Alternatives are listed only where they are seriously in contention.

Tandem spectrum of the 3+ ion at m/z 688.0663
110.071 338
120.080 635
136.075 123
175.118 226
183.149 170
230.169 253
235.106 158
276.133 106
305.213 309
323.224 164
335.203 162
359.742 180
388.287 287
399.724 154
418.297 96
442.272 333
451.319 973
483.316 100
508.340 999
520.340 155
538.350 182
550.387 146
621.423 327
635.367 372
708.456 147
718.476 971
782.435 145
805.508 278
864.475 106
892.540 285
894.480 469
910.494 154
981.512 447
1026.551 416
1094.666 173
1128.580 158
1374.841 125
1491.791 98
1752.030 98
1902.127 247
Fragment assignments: 508.340 is y2 | 451.319 is y1 | 718.476 is y4 | 120.080 is immonium F | 635.367 is b3 | 621.423 is y3 | 305.213 is intact tag | 892.540 is y6 | 805.508 is y5 | 359.742 is y4++ | 235.106 is internal FS | 520.340 is b2 | 910.494 is b5 | 782.435 is b4 | 276.133 is internal FQ
Interpretation: SK[TMTpro]DFQLFSSPLGK[TMTpro] (high)
Modified residues: a TMTpro tag on K2 and a TMTpro tag on K13; Formula: C83[13C]14H154N18[15N]4O26; Theoretical neutral mass: 2061.1756 Da; Precursor error: +0.7 ppm; Intensity explained: 54%; Backbone bonds with an ion: 10 of 12; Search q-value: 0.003; Source protein: Serotransferrin (Tf, Q921I1); Position in protein: 298-310; Observed mass: 2061.177 Da; Stretches of unproven order: S1-K2, L6-F7

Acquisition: This sample is of Mus musculus origin. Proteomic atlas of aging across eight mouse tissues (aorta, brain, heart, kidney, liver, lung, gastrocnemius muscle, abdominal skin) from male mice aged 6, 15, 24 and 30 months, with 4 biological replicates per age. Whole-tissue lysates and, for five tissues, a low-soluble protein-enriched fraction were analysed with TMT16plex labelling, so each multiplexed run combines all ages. Sample conditions: strain: C57BL/6J; genotype: wild type; mixed in run: ages 6, 15, 24 and 30 months. The enzyme used for digestion was trypsin. The mass spectrometer was Orbitrap Fusion Lumos.